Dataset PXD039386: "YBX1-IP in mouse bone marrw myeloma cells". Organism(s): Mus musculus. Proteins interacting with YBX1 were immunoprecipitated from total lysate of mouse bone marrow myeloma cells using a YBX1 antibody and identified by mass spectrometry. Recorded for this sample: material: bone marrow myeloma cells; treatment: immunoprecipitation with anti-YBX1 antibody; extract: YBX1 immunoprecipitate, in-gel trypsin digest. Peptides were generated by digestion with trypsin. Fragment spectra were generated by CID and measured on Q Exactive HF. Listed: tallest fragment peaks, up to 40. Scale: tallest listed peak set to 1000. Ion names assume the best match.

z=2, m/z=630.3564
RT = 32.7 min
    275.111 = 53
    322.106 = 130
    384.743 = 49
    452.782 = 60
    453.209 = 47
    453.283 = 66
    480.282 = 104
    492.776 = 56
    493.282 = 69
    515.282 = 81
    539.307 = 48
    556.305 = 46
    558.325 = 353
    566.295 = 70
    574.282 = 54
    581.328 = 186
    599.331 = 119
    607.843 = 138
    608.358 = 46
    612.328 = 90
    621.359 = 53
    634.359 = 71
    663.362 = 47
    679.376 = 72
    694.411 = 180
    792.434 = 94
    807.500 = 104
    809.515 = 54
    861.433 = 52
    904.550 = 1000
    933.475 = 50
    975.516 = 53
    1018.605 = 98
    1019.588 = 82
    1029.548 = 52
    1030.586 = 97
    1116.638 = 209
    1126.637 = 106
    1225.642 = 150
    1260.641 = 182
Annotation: 452.782 -> y8²⁺, 453.209 -> b4, 453.283 -> y8²⁺ isotope, 480.282 -> y4, 558.325 -> y10²⁺, 566.295 -> b5, 581.328 -> y5, 621.359 -> parent-H2O²⁺, 679.376 -> b6, 694.411 -> y6, 807.500 -> y7, 904.550 -> y8, 1018.605 -> y9
Candidate: [+57.0215]-SPNPLLTFSVK
Match probability: 90%
PTMs: carbamidomethylation on the N-terminus; Formula: C58H94N14O17; Calculated mass: 1258.6921 Da; Precursor error: +4.8 ppm; Matched intensity: 51%; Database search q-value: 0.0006; Source protein: Pleckstrin homology-like domain family B member 2 (Phldb2, Q8K1N2); Order not shown by the fragments: F8-K11